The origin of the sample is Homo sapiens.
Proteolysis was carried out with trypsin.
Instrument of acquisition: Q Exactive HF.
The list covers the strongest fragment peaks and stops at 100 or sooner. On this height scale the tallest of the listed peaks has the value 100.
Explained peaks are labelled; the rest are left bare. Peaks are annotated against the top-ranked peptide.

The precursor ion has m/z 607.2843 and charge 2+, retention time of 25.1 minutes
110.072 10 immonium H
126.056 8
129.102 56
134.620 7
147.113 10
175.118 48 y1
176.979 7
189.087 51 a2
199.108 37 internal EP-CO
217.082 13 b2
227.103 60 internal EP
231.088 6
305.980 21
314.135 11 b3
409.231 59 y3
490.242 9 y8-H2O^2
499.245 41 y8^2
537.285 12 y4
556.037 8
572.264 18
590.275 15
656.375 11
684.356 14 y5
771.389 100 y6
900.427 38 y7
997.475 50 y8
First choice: SEPESFQPHR
Match probability: 0.99
Modified residues: none; Formula: C52H76N16O18; Cleavages seen: 7 of 9; Species: Homo sapiens; Measured neutral mass: 1212.554 Da; Order taken from the database: S1-E2, P8-H9